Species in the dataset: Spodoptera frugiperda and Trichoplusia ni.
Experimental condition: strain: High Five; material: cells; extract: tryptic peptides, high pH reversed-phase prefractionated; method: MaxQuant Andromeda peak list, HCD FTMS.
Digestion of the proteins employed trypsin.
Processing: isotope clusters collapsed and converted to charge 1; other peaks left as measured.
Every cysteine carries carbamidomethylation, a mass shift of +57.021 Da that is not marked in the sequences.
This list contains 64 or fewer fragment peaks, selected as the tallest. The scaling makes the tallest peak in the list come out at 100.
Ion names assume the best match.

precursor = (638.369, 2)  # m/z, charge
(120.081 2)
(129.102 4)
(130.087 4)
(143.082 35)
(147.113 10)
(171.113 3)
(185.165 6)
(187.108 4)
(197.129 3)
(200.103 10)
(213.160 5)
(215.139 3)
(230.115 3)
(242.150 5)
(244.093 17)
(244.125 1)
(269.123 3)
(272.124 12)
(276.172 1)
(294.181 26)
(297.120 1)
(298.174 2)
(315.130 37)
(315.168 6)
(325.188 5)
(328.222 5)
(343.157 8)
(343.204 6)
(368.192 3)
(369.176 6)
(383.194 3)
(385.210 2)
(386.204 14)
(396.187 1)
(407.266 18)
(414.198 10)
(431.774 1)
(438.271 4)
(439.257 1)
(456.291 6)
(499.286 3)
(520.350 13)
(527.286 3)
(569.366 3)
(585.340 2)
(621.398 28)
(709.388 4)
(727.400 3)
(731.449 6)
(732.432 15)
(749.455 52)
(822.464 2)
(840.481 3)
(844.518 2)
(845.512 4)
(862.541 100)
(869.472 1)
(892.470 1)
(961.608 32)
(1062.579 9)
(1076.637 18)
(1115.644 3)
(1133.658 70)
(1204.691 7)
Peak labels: [(147.113, "y1 +K"), (294.181, "y2 +F"), (407.266, "y3 +L"), (520.350, "y4 +L"), (621.398, "y5 +T"), (749.455, "y6 +Q"), (862.541, "y7 +L"), (431.774, "y7++"), (961.608, "y8 +V"), (1076.637, "y9 +D"), (1133.658, "y10 +G"), (1204.691, "y11 +A"), (143.082, "b2 +AA"), (200.103, "b3 +G"), (315.130, "b4 +D"), (414.198, "b5 +V"), (527.286, "b6 +L"), (869.472, "b9 +QTL"), (129.102, "y1-H2O"), (130.087, "y1-NH3"), (276.172, "y2-H2O"), (731.449, "y6-H2O"), (732.432, "y6-NH3"), (845.512, "y7-NH3"), (1115.644, "y10-H2O"), (297.120, "b4-H2O"), (396.187, "b5-H2O"), (386.204, "a5"), (499.286, "a6"), (185.165, "int VL-CO"), (197.129, "int TL-H2O"), (213.160, "int VL"), (215.139, "int TL"), (230.115, "int QT"), (242.150, "int LQ"), (244.093, "int AGD"), (272.124, "int GDV"), (328.222, "int TLL"), (385.210, "int GDVL"), (120.081, "imm F")]
First choice: AAGDVLQTLLFK
How sure: 99%
Modifications: none | Formula: C59H98N14O17 | Intensity explained: 87% | Cleavages seen: 11 of 11 | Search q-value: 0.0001 | Precursor neutral mass: 1274.723 Da | Order not fixed by the main ion series: none